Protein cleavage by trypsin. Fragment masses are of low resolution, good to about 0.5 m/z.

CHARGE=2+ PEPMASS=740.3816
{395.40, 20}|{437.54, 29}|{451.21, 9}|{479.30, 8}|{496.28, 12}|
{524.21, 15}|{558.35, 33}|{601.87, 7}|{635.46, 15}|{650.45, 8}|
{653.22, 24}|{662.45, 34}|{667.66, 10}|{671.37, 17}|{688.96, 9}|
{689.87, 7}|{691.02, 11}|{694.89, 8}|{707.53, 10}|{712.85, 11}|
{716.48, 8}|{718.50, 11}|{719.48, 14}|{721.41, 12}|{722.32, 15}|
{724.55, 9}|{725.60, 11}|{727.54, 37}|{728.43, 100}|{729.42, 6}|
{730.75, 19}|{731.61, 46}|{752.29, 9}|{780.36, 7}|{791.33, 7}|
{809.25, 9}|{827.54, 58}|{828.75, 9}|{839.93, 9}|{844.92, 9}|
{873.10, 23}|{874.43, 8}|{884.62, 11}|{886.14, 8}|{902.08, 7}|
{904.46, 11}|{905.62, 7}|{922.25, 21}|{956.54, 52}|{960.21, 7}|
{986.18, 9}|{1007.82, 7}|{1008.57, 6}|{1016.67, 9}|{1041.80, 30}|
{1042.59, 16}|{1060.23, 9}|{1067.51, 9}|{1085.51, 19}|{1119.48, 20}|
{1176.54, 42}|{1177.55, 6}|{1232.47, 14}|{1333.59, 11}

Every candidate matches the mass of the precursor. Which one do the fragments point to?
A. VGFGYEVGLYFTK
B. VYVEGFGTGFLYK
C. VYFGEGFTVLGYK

Choice A, VGFGYEVGLYFTK. In terms of matched b and y ions, the counts are 18 for A, 5 for B and 5 for C.

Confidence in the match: confident, 99%
Fragment ions: 395.40 is y3, 496.28 is a5, 524.21 is b5, 558.35 is y4, 653.22 is b6, 662.45 is y11²⁺, 671.37 is y5, 691.02 is y12²⁺, 728.43 is y6, 729.42 is y6+i, 731.61 is prec-H2O²⁺, 752.29 is b7, 791.33 is b8-H2O, 809.25 is b8, 827.54 is y7, 904.46 is b9-H2O, 905.62 is b9-H2O+i, 922.25 is b9, 956.54 is y8, 1067.51 is b10-H2O, 1085.51 is b10, 1119.48 is y9, 1176.54 is y10, 1177.55 is y10+i, 1232.47 is b11, 1333.59 is b12